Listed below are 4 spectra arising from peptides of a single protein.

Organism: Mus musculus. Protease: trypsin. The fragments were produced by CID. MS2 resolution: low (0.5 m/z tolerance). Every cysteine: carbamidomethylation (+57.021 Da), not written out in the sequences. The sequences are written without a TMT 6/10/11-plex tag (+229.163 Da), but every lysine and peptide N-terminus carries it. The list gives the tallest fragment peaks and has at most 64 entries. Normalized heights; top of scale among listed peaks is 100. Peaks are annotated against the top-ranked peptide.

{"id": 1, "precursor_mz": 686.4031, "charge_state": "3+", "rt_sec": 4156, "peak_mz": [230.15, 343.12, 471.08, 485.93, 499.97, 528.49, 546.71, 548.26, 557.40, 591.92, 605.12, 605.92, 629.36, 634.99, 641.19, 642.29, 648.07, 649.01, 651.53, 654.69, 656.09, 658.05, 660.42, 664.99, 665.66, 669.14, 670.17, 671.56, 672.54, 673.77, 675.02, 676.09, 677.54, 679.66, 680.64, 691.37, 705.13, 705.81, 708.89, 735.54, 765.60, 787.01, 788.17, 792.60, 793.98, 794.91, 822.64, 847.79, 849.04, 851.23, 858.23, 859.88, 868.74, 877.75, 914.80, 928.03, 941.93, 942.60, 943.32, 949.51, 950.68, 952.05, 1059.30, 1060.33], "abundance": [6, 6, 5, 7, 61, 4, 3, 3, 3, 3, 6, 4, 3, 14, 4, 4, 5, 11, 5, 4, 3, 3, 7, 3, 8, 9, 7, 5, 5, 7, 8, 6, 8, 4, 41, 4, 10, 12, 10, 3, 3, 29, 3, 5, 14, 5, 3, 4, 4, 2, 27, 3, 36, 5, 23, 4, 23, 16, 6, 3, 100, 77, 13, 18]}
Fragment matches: y8 1059.30, y9^2+ +K 708.89, y10^2+ +L 765.60, y11^2+ +G 793.98, y12^2+ +Q 858.23, b1 +L 343.12, b3 +QG 528.49, b5^2+ +LK 499.97, b8^2+ +PNS 649.01, b9^2+ +L 705.81, b10^2+ +Y 787.01, b11^2+ +Y 868.74, b12^2+ +F 941.93, prec-H2O^3+ 680.64
Proposed peptides:
  LQGLKPNSLYYFR [99%]

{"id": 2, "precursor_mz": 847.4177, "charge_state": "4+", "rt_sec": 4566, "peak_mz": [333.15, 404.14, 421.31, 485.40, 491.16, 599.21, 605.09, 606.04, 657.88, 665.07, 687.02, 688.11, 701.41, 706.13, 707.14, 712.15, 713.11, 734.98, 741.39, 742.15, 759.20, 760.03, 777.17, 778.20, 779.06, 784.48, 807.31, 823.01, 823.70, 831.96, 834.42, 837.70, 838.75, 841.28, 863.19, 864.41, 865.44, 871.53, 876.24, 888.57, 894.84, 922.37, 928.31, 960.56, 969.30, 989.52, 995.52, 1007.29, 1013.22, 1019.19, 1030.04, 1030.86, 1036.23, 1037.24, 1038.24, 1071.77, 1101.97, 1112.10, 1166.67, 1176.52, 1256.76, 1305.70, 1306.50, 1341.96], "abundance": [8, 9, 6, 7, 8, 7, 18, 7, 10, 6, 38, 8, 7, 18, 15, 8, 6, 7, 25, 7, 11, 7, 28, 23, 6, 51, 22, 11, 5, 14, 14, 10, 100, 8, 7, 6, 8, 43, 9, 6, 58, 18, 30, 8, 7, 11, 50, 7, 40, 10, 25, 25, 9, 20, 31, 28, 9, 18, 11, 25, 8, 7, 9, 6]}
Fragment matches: y3 +GTR 333.15, y4 +A 404.14, y5 +S 491.16, y6 +N 605.09, y7 +T 706.13, y8 +A 777.17, y9 +V 876.24, y10 +C 1036.23, y14^2+ 871.53, y17^2+ +SDQ 1037.24, y18^2+ +E 1101.97, b4 599.21, b5 +I 712.15, b6 +E 841.28, b7 +Q 969.30, b10^2+ +SEE 657.88, b13^2+ +SDQ 823.01, b15^2+ +GK 1030.04, b17^2+ +YE 1176.52, b19^2+ +CV 1305.70, y8-H2O 759.20, y13-H2O^2+ 834.42, y6 isotope 606.04, y8-H2O isotope 760.03
Proposed peptides:
  GALQIEQSEESDQGKYECVATNSAGTR [99%]

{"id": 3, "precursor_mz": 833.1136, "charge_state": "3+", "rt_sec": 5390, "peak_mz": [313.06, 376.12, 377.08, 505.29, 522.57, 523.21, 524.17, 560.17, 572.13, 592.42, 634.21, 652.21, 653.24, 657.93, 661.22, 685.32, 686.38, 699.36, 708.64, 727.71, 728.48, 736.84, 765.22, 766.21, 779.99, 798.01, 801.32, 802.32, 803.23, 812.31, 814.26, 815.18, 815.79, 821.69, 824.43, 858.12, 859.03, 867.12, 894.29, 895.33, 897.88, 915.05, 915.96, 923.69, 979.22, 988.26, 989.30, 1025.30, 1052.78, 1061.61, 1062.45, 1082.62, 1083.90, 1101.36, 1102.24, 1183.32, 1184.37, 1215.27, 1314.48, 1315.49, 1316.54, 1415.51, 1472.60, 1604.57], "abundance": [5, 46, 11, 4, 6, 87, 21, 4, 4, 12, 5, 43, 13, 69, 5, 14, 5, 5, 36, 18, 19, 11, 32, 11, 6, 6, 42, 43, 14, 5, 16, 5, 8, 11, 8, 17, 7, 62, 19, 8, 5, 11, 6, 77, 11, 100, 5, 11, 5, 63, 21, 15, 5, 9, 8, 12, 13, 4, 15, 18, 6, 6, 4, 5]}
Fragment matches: y1 +K 376.12, y2 +F 523.21, y3 +E 652.21, y4 +L 765.22, y5 +E 894.29, y6 +M 1025.30, y7 +G 1082.62, y8 +T 1183.32, y8^2+ 592.42, b3 +LTQ 572.13, b4 +I 685.32, b5 +E 814.26, b8 +TGE 1101.36, b10 +NV 1314.48, b10^2+ 657.93, b11 +T 1415.51, b11^2+ 708.64, b12 +G 1472.60, b12^2+ 736.84, b13^2+ +M 802.32, b14^2+ +E 867.12, b15^2+ +L 923.69, b16^2+ +E 988.26, b17^2+ +F 1061.61, y2-H2O 505.29, y3-H2O 634.21, y14-H2O^2+ 897.88, b12-H2O^2+ 727.71, y1 isotope 377.08, y2 isotope 524.17, y3 isotope 653.24, b4 isotope 686.38, y4 isotope 766.21, b5 isotope 815.18, y5 isotope 895.33, b8 isotope 1102.24
Proposed peptides:
  LTQIETGENVTGMELEFK [99%]

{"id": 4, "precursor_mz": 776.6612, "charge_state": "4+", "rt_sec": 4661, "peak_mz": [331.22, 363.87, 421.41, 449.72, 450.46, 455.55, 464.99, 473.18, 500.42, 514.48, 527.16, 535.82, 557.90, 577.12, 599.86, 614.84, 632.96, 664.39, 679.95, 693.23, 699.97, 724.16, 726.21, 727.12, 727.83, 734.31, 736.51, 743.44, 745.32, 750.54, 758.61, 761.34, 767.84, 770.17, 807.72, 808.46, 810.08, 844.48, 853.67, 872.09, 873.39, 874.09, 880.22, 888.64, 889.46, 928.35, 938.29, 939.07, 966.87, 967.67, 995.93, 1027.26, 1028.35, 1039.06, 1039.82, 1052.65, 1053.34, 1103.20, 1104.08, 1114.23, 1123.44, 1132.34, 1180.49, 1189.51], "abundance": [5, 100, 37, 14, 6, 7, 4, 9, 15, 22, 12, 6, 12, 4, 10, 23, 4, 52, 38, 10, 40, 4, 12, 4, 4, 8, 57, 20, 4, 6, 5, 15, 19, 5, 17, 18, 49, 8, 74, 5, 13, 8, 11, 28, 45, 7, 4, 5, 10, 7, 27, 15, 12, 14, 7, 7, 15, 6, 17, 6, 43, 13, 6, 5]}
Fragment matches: y2 +PK 473.18, y4^2+ +PR 363.87, y5^2+ +D 421.41, y6^2+ +G 449.72, y7^2+ +T 500.42, y8^2+ +A 535.82, y9^2+ +Q 599.86, y10^2+ +C 679.95, y11^2+ +I 736.51, y12^2+ +F 810.08, y13^2+ +S 853.67, y14^2+ +A 889.46, y16^2+ +GV 966.87, y17^2+ +G 995.93, y18^2+ +S 1039.06, y18^3+ 693.23, b1 +T 331.22, b3 +PV 527.16, b7 928.35, b8^2+ +V 514.48, b13^2+ 699.97, b14^2+ +S 743.44, b16^2+ +FI 873.39, b19^2+ +CQA 1053.34, b21^2+ +TG 1132.34, b22^2+ +D 1189.51, y8-H2O 1052.65, y13-H2O^2+ 844.48, b14-H2O^2+ 734.31, b21-H2O^2+ 1123.44, y17^3+ or b12^2+ 664.39, y19^3+ or y4 726.21
Proposed peptides:
  TPVDQTGVSGGVASFICQATGDPRPK [99%]

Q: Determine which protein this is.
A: Receptor-type tyrosine-protein phosphatase delta (Ptprd, Q64487).